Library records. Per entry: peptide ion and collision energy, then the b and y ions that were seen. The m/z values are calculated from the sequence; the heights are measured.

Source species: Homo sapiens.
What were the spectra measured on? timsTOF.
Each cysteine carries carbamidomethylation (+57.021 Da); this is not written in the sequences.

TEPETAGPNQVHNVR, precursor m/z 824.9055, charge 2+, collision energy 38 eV
328.150 32 b3
388.230 88 y3
457.193 48 b4
525.289 52 y4
558.241 100 b5
629.278 56 b6
686.299 56 b7
963.512 44 y8
1020.533 83 y9
1091.570 48 y10
1124.522 55 b11
1192.618 70 y11
1375.624 44 b13
1474.692 34 b14

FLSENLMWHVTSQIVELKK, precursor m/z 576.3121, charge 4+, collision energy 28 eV
261.160 33 b2
275.208 77 y2
388.292 59 y3
477.234 50 b4
517.334 100 y4
616.403 48 y5
641.380 82 y11 2+
679.832 33 b11 2+
704.361 31 b6
723.348 71 b12 2+
729.487 23 y6
734.420 78 y12 2+
799.940 59 y13 2+
893.453 20 b15 2+
913.503 64 y15 2+
944.578 33 y8
978.025 69 y16 2+
1021.481 23 b8
1021.541 69 y17 2+
1045.625 27 y9
1144.694 24 y10
1158.540 50 b9
1281.753 51 y11
1467.832 33 y12

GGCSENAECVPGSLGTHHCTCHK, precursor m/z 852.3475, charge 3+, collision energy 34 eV
362.113 64 b4
491.155 88 b5
605.198 100 b6
676.236 81 b7
705.281 63 y5
746.333 86 y13 2+
795.867 76 y14 2+
805.278 30 b8
842.340 19 y6
875.882 54 y15 2+
940.403 54 y16 2+
965.309 44 b9
975.922 35 y17 2+
1032.943 64 y18 2+
1064.377 25 b10
1097.465 37 y19 2+
1137.468 85 y9
1140.981 57 y20 2+
1161.430 70 b11
1204.965 58 b22 2+
1337.584 36 y11

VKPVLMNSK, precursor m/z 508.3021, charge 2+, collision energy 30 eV
228.171 20 b2
234.145 12 y2
348.188 39 y3
479.228 27 y4
592.312 46 y5
691.381 13 y6
788.433 100 y7
869.491 7 b8
916.528 9 y8

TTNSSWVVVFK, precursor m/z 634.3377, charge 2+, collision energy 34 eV
294.181 66 y2
317.146 60 b3
393.250 65 y3
404.178 100 b4
491.210 72 b5
492.318 62 y4
591.386 75 y5
677.289 54 b6
776.357 33 b7
777.466 29 y6
864.498 59 y7
875.426 49 b8
951.530 93 y8
974.494 35 b9
1065.573 59 y9
1166.620 48 y10

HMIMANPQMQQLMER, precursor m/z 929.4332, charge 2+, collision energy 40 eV
269.107 93 b2
382.191 74 b3
435.202 90 y3
513.231 68 b4
584.268 36 b5
698.311 91 b6
804.403 100 y6
1182.522 76 b10
1345.635 51 y11
1423.664 43 b12
1476.676 37 y12

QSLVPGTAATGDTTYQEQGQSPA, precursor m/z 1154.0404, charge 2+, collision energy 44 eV
329.182 89 b3
428.250 100 b4
459.220 61 y5
587.278 55 y6
716.321 38 y7
754.409 55 b8
825.446 54 b9
844.380 36 y8
1007.443 35 y9
1209.538 25 y11

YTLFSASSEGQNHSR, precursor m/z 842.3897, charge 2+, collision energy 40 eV
265.118 100 b2
399.210 62 y3
513.253 48 y4
525.271 69 b4
698.333 53 y6
827.375 67 y7
914.407 44 y8
986.447 38 b9
1072.477 66 y10
1159.509 57 y11
1306.577 56 y12

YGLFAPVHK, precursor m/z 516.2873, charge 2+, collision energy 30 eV
221.092 24 b2
284.172 100 y2
334.176 38 b3
480.293 71 y4
481.245 27 b4
551.330 87 y5
552.282 11 b5
649.334 14 b6
698.398 40 y6
811.482 18 y7
868.504 46 y8
885.462 29 b8

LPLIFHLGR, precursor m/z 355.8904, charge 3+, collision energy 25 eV
211.144 36 b2
241.645 100 y4 2+
315.180 87 y5 2+
345.224 87 y3
371.722 98 y6 2+
437.312 58 b4
482.283 72 y4
629.352 82 y5
742.436 18 y6
855.520 67 y7

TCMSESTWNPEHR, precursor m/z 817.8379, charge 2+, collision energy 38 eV
312.178 27 y2
393.126 52 b3
480.158 64 b4
538.273 99 y4
652.316 100 y5
696.233 45 b6
838.395 58 y6
939.443 38 y7
1026.475 31 y8
1097.403 46 b9
1155.518 41 y9
1242.550 31 y10
1373.590 30 y11
1460.557 29 b12

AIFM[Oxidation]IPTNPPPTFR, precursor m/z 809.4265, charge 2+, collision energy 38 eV
479.232 38 b4
592.316 100 b5
617.341 71 y5
714.393 57 y6
828.436 56 y7
904.460 21 b8
929.484 70 y8
1026.537 67 y9
1098.565 27 b10
1139.621 66 y10